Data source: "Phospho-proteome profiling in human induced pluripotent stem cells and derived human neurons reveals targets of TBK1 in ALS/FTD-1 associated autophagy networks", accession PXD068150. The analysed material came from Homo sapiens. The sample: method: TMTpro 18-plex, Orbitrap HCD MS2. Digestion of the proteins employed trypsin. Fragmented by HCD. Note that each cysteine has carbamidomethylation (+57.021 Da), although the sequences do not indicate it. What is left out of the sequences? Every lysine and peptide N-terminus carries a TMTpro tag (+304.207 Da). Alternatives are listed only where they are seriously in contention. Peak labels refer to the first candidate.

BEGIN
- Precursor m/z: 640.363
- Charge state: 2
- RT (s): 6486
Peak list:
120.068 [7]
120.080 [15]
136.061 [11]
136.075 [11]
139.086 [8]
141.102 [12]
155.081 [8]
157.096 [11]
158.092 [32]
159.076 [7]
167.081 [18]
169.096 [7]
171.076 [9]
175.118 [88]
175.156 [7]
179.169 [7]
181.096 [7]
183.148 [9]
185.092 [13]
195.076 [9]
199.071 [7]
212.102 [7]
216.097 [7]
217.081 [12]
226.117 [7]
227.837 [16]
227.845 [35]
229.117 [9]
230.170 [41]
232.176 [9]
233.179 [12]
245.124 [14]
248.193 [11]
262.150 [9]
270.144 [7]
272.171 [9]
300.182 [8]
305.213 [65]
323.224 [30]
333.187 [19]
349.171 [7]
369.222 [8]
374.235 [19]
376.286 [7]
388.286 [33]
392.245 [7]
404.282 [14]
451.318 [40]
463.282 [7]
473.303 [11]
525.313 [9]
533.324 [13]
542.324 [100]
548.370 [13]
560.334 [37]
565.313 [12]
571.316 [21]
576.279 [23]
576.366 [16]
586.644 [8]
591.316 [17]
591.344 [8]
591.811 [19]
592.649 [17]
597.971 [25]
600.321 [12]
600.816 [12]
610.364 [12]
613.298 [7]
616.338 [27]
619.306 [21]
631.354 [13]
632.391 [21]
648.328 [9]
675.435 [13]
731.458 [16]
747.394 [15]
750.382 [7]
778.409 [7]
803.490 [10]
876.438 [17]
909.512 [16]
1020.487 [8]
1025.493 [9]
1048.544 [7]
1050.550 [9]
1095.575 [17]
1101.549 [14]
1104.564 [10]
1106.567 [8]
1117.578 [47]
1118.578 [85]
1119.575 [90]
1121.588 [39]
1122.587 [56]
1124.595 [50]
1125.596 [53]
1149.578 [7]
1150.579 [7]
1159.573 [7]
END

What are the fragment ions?
175.118 y1 +R
262.150 y2 +S
333.187 y3 +A
648.328 y6 +VSE
747.394 y7 +V
876.438 y8 +E
404.282 b1 +V
533.324 b2 +E
632.391 b3 +V
731.458 b4 +V
158.092 y1-NH3
245.124 y2-NH3
376.286 a1
631.354 parent-H2O++
305.213 cleaved tag

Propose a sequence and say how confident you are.
VEVVSEASR (0.99)

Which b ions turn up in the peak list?
b1, b2, b3 and b4.